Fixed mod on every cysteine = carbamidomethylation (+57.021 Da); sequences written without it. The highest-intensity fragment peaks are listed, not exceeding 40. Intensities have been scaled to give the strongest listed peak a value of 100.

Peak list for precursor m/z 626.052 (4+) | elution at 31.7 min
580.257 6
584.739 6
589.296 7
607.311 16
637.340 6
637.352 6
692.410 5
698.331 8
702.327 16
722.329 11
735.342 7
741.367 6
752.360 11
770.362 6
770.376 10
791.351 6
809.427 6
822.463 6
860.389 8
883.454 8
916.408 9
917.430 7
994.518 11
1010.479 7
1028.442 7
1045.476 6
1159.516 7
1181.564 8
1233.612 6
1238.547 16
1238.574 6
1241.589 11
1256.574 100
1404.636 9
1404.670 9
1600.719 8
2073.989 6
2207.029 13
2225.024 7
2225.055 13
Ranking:
* YIDKSYIQSFPNQGHTMN[Deamidated]ASAK (confidence 0.70)
Observed mass: 2500.179 Da
Matched peaks:
1256.574,y12
1238.547,y12-18
607.311,b5
702.327,y13^2+
2207.029,y20-18
752.360,b6-18
770.376,b6
1600.719,y15-18
883.454,b7
860.389,y8
1028.442,y10-17
1159.516,y11
589.296,b5-18
917.430,y9
2225.024,y20
580.257,y11^2+
1045.476,y10

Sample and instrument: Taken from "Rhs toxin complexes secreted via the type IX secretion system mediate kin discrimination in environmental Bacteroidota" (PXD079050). The origin of the sample is Chryseobacterium nematophagum. Conditions of this sample: material: culture supernatant (secreted proteins); genotype: wild type; time: overnight culture; extract: TCA precipitation. Peptides were produced with trypsin as the protease. Acquired on timsTOF HT.